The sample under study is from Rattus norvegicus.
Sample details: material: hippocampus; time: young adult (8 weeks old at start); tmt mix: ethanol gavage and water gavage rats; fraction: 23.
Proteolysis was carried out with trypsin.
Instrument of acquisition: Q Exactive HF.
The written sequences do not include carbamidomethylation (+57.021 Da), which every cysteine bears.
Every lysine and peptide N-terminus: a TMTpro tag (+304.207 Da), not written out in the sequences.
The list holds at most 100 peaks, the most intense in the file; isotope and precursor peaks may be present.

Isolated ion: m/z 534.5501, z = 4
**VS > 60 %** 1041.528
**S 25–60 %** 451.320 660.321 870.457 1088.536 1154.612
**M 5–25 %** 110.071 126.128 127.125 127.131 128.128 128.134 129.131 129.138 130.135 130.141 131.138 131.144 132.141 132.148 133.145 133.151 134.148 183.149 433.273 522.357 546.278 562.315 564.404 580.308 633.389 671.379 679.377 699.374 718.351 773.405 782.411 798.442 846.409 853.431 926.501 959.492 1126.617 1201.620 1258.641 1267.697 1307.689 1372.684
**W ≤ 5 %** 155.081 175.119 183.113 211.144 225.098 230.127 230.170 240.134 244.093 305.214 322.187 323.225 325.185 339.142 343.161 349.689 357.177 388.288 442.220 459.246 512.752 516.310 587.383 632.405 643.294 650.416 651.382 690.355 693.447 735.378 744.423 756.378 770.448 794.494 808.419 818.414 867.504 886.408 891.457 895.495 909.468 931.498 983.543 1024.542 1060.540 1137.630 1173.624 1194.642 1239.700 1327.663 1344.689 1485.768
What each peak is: y1 at 451.320, y2 at 522.357, y3 at 650.416, b3 at 718.351, b4 at 846.409, b5 at 959.492, b6 at 1088.536, b7 at 1201.620, b8 at 1258.641, b9 at 1372.684, b10 at 1485.768, y3-18 at 632.405, y3-17 at 633.389, b4-64 at 782.411, b5-64 at 895.495, b6-64 at 1024.542, b8-64 at 1194.642, a3 at 690.355, a4 at 818.414, a5 at 931.498, a6 at 1060.540, a7 at 1173.624, a9 at 1344.689, Imm-H at 110.071, cleaved tag at 305.214, reporter at 126.128, reporter at 127.125, reporter at 127.131, reporter at 128.128, reporter at 128.134, reporter at 129.131, reporter at 129.138, reporter at 130.135, reporter at 130.141, reporter at 131.138, reporter at 131.144, reporter at 132.141, reporter at 132.148, reporter at 133.145, reporter at 133.151, reporter at 134.148
Proposed peptides:
  M(ox)EHQLELGNLQAK, very high
Calculated monoisotopic mass: 2134.1702 Da
Order not fixed by the main ion series: M1-H3